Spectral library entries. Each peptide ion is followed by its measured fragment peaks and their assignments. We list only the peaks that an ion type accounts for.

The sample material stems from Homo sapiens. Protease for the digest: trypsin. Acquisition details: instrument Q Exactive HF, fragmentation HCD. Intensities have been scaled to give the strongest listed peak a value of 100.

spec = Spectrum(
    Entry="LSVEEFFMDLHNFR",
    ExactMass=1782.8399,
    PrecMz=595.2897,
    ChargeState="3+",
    mz_values=[120.081, 158.093, 159.113, 169.097, 173.129, 175.119, 183.113, 187.108, 201.124, 229.118, 241.082, 249.124, 251.150, 252.109, 259.091, 267.150, 277.119, 282.182, 287.150, 295.145, 298.140, 316.149, 322.187, 343.690, 358.159, 360.156, 388.150, 394.143, 401.200, 406.164, 419.204, 436.231, 445.194, 466.722, 540.259, 556.261, 573.290, 613.793, 669.346, 686.374, 784.375, 801.401, 932.443, 1079.510, 1226.578],
    intensity_values=[100, 5, 46, 5, 30, 24, 11, 20, 55, 28, 14, 20, 7, 8, 32, 19, 13, 9, 11, 10, 4, 7, 16, 5, 8, 5, 11, 11, 4, 12, 10, 32, 4, 8, 8, 8, 46, 5, 7, 75, 5, 52, 52, 32, 14],
    annotation=["imm(F)", "y1-NH3", "SV-CO internal", "SV-H2O internal", "a2", "y1", "b2-H2O", "SV internal", "b2", "VE internal", "EE-H2O internal", "EF-CO internal", "LH internal", "HN internal", "EE internal", "FF-CO internal", "EF internal", "b3-H2O", "y4^2", "FF internal", "SVE-H2O internal", "SVE internal", "y2", "y5^2", "VEE internal", "MDL internal", "EEF-H2O internal", "FMD internal", "y6^2", "EEF internal", "y3-NH3", "y3", "SVEE internal", "y7^2", "y8^2", "y4-NH3", "y4", "y9^2", "y5-NH3", "y5", "y6-NH3", "y6", "y7", "y8", "y9"]
)
Confidence: very high, 99%

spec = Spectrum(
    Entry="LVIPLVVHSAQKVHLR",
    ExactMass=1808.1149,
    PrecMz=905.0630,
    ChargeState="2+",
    mz_values=[175.120, 183.150, 185.166, 211.145, 213.161, 237.136, 288.204, 310.213, 324.231, 326.245, 409.281, 423.300, 425.264, 524.328, 538.314, 546.339, 587.848, 637.378, 652.426, 693.924, 733.438, 742.449, 780.487, 798.995, 799.497, 851.525, 938.555, 1058.586, 1075.617, 1174.687, 1483.889, 1484.893],
    intensity_values=[21, 24, 47, 47, 85, 4, 4, 57, 4, 9, 14, 19, 18, 13, 20, 10, 16, 18, 10, 4, 11, 100, 9, 15, 19, 20, 51, 4, 79, 63, 64, 67],
    annotation=["y1", "IP-CO internal", "a2", "IP internal", "b2", "VH internal", "y2", "VIP internal", "IPL internal", "b3", "PLVV internal", "b4", "y3", "y4", "y9^2", "PLVVH internal", "y10^2", "y11^2", "y5", "y12^2", "y13-H2O^2", "y13^2", "y6", "y14^2", "y14^2 M+1", "y7", "y8", "y9-NH3", "y9", "y10", "y13", "y13 M+1"]
)
Confidence: very high, 99%

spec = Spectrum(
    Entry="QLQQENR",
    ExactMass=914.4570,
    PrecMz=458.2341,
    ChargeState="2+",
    mz_values=[158.093, 175.120, 214.155, 224.141, 225.124, 242.150, 272.137, 289.163, 328.660, 342.213, 352.198, 353.184, 400.195, 418.205, 449.233, 529.238, 546.266, 656.314, 657.301, 674.324, 787.406],
    intensity_values=[24, 100, 28, 30, 16, 12, 15, 46, 13, 12, 10, 14, 9, 29, 36, 25, 51, 20, 48, 71, 13],
    annotation=["y1-NH3", "y1", "a2", "b2-H2O", "b2-NH3", "b2", "y2-NH3", "y2", "y5-H2O^2", "a3", "b3-H2O", "b3-NH3", "y3-H2O", "y3", "parent-H2O^2", "y4-NH3", "y4", "y5-H2O", "y5-NH3", "y5", "y6"]
)
Confidence: high, 90%

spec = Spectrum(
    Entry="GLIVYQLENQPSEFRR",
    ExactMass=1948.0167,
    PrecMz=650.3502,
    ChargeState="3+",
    mz_values=[120.082, 136.076, 143.119, 171.114, 175.120, 185.166, 213.160, 242.151, 244.094, 284.198, 292.130, 357.178, 391.199, 396.215, 478.292, 517.260, 581.780, 582.287, 638.326, 693.354, 693.845, 702.358, 774.394, 783.890, 791.417, 833.424, 889.961, 890.466, 1145.544, 1258.614],
    intensity_values=[100, 48, 33, 26, 41, 21, 10, 8, 10, 41, 25, 14, 9, 9, 9, 19, 13, 14, 28, 12, 22, 25, 30, 98, 8, 83, 19, 23, 11, 10],
    annotation=["imm(F)", "imm(Y)", "a2", "b2", "y1", "IV-CO internal", "IV internal", "QL internal", "EN internal", "b3", "YQ internal", "LEN internal", "VYQ internal", "y6^2", "y3", "y8^2", "y9^2", "y9^2 M+1", "y10^2", "y11-H2O^2", "y11-NH3^2", "y11^2", "y6-NH3", "y12^2", "y6", "y13^2", "y14^2", "y14^2 M+1", "y9-NH3", "y10-NH3"]
)
Confidence: very high, 99%

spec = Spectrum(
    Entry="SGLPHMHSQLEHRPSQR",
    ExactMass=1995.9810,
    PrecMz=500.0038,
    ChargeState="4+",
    mz_values=[145.061, 158.093, 175.119, 216.098, 225.099, 235.120, 239.114, 240.135, 241.112, 249.099, 258.145, 267.111, 269.107, 366.159, 382.202, 390.716, 455.237, 470.237, 487.263, 511.779, 548.272, 567.295, 575.809, 610.814, 619.324, 678.849, 679.345, 687.854, 744.864, 753.375, 763.399, 780.427, 821.903, 1220.614],
    intensity_values=[10, 9, 52, 10, 10, 100, 9, 7, 10, 15, 6, 8, 46, 8, 7, 49, 6, 6, 46, 12, 17, 8, 8, 9, 36, 10, 16, 61, 12, 58, 10, 8, 8, 7],
    annotation=["b2", "y1-NH3", "y1", "SQ internal", "HS internal", "PH internal", "EH-CO internal", "b3-H2O", "HM-CO internal", "EH-H2O internal", "b3", "EH internal", "HM internal", "PHM internal", "y6-NH3^2", "y6^2", "y7^2", "y4-NH3", "y4", "y8^2", "y13^3", "y9-NH3^2", "y9^2", "y10-NH3^2", "y10^2", "y11-H2O^2", "y11-NH3^2", "y11^2", "y12-NH3^2", "y12^2", "y6-NH3", "y6", "y13^2", "y10-NH3"]
)
Confidence: very high, 99%